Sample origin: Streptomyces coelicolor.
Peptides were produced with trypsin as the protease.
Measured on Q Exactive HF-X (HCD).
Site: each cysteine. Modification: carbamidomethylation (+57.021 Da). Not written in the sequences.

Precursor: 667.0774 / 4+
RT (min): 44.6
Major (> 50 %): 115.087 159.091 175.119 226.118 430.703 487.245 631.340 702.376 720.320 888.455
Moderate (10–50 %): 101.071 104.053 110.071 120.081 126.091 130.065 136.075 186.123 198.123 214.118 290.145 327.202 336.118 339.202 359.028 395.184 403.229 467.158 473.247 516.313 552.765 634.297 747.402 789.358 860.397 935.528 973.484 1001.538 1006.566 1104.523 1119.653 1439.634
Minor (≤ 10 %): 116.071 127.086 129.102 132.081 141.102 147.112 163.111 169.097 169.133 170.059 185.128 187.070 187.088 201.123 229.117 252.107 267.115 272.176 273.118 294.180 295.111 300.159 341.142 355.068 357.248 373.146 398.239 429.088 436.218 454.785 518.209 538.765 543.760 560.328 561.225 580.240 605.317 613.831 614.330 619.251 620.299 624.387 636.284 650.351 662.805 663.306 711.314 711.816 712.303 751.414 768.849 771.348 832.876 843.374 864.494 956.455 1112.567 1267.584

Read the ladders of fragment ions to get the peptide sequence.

The precursor ion at m/z 667.0774 carries charge 4+, so its neutral mass is 2664.280 Da.

y series, read from the C-terminus, starting from water plus a proton (19.018):
y1 175.119: +156.101 = R
y2 290.145: +115.026 = D
y3 403.229: +113.084 = L/I
y4 516.313: +113.084 = L/I
y5 631.340: +115.027 = D
y6 702.376: +71.036 = A
y7 888.455: +186.079 = W
y8 1001.538: +113.083 = L/I
From the final y ion to the whole peptide (MH+): 1663.75 = an open gap

b ladder from the N-terminus, baseline proton = 1.007:
b2 252.107: +251.100 = a gap that fits H + N (order open)
b4 518.209: +266.102 = a gap that fits E + H (order open)
b5 619.251: +101.042 = T
b? 789.358: +170.107 = a gap that fits A + V, or G + L/I (order open)
b? 860.397: +71.039 = A
b? 973.484: +113.087 = L/I
b? 1104.523: +131.039 = M
b? 1267.584: +163.061 = Y
b? 1439.634: +172.050 = a gap that fits D + G (order open)

Given the precursor mass, the b ion at 1439.634 and the y ion at 1001.538 break bonds that are 225.12 apart: a gap that fits P + Q (order open)

Combined: [251.100 Da][266.102 Da]T[170.107 Da]ALMY[172.050 Da][225.12 Da]LWADLLDR. These steps give only the mass of each gap. Leu and Ile weigh the same, so both are written L.

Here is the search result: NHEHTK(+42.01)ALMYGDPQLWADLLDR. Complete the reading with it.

- NH: calculated 251.102, observed 251.100
- EH: calculated 266.102, observed 266.102
- K(+42.01): calculated 170.106, observed 170.107
- GD: calculated 172.048, observed 172.050
- PQ: calculated 225.111, observed 225.12
Peptide mass: 2664.275 Da (calculated).

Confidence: 0.99
Marked peaks: 888.455 y7, 226.118 internal-PQ, 159.091 immonium W, 702.376 y6, 487.245 b8²⁺, 430.703 b7²⁺, 631.340 y5, 720.320 b12²⁺, 175.119 y1, 516.313 y4, 136.075 immonium Y, 1001.538 y8, 973.484 b8, 552.765 b9²⁺, 860.397 b7, 336.118 internal-YGD, 1104.523 b9, 467.158 internal-MYGD, 126.091 immonium K(ac)-NH3, 403.229 y3, 1439.634 b12, 395.184 b6²⁺, 104.053 immonium M, 101.071 immonium Q, 634.297 b10²⁺, 198.123 internal-PQ-CO, 110.071 immonium H, 789.358 b6, 339.202 internal-PQL, 290.145 y2, 436.218 y7-NH3²⁺, 267.115 internal-MY-CO, 832.876 b14²⁺, 252.107 b2, 295.111 internal-MY, 518.209 b4, 711.816 b12-H2O²⁺ 13C, 711.314 b12-H2O²⁺, 605.317 y10-NH3²⁺, 614.330 y10²⁺ 13C, 768.849 b13²⁺, 663.306 b11²⁺ 13C, 662.805 b11²⁺, 373.146 internal-WAD, 273.118 y2-NH3, 1112.567 y9-NH3, 613.831 y10²⁺, 187.070 internal-AD, 185.128 internal-AL, 341.142 internal-DPQ, 1267.584 b10, 619.251 b5, 771.348 b6-H2O, 229.117 internal-DL, 843.374 b7-NH3, 201.123 internal-DL-CO, 956.455 b8-NH3, 543.760 b9-H2O²⁺